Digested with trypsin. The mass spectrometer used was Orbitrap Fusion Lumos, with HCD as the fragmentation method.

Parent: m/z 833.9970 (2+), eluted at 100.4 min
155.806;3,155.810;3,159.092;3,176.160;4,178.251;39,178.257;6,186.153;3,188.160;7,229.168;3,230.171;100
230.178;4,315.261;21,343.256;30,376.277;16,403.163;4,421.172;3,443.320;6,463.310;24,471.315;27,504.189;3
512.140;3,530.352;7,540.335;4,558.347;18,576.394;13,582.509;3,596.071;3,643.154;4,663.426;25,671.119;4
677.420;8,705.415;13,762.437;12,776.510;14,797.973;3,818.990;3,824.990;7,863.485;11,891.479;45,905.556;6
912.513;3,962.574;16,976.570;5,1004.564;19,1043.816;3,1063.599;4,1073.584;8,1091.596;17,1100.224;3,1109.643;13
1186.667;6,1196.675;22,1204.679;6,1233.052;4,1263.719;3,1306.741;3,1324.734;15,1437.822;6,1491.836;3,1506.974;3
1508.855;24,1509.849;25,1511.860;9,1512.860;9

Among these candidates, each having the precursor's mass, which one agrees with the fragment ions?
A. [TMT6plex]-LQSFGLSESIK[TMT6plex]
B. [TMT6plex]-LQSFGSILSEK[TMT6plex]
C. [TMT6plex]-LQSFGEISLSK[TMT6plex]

C - [TMT6plex]-LQSFGEISLSK[TMT6plex]. Ion matches (b and y): 13 for A, 11 for B and 19 for C.

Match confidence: 0.99
Assigned peaks: 230.171 [cleaved tag]; 891.479 [b6]; 343.256 [b1]; 471.315 [b2]; 663.426 [y4]; 463.310 [y2]; 1196.675 [y9]; 315.261 [a1]; 1004.564 [b7]; 558.347 [b3]; 1091.596 [b8]; 962.574 [y7]; 376.277 [y1]; 1324.734 [y10]; 776.510 [y5]; 1109.643 [y8]; 576.394 [y3]; 705.415 [b4]; 762.437 [b5]; 863.485 [a6]; 1073.584 [b8-H2O]; 677.420 [a4]; 824.990 [precursor-H2O(2+)]; 530.352 [a3]; 1186.667 [b9-H2O]; 443.320 [a2]; 905.556 [y6]; 1204.679 [b9]; 976.570 [a7]; 540.335 [b3-H2O]; 1063.599 [a8]; 421.172 [internal SFGE]